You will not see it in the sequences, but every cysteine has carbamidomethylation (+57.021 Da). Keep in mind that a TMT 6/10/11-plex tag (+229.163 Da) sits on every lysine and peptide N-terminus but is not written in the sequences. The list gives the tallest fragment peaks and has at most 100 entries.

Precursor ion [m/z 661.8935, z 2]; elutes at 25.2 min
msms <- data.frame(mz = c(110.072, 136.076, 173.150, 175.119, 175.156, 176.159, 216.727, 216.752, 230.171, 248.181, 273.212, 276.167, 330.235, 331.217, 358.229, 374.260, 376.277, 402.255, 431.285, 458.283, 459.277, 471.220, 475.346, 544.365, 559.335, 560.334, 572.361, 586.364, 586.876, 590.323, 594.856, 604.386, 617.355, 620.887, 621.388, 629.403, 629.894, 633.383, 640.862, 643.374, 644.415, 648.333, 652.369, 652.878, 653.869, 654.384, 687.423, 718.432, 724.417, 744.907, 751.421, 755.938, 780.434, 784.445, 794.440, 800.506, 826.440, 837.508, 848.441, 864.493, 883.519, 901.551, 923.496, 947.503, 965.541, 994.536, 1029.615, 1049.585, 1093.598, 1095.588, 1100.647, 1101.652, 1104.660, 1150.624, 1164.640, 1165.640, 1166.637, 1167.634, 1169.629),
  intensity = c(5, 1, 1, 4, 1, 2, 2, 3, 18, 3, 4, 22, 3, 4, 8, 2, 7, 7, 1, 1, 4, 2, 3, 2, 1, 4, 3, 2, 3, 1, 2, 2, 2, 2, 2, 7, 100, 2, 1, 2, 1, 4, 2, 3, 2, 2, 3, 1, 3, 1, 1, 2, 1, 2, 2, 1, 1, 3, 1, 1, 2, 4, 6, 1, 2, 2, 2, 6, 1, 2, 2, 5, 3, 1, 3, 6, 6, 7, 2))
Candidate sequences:
- QTLM[Oxidation]EVK [0.90]
Formula: C52[13C]8H105N11[15N]2O17S; Mass error: +3.3 ppm; Backbone bonds with an ion: 6 of 6; Source protein: Hexokinase-1 (Hk1, P05708); Species: Rattus norvegicus; Observed mass: 1321.772 Da; Residues the ladder does not order: none
Fragment matches: 230.171 is tag ion; 330.235 is a(1); 358.229 is b(1); 376.277 is y(1); 431.285 is a(2); 459.277 is b(2); 475.346 is y(2); 544.365 is a(3); 572.361 is b(3); 604.386 is y(3); 629.894 is prec-64^2; 652.878 is prec-18^2; 687.423 is y(4)-64; 751.421 is y(4); 784.445 is b(5)-64; 800.506 is y(5)-64; 848.441 is b(5); 901.551 is y(6)-64; 947.503 is b(6); 965.541 is y(6)

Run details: Species: Rattus norvegicus. Experimental condition: material: adenohypophysis; multiplexed conditions: negative control and GnRH (gonadorelin) treated. The peptides come from proteins digested with trypsin. Spectra were acquired by HCD fragmentation; the instrument was Q Exactive HF.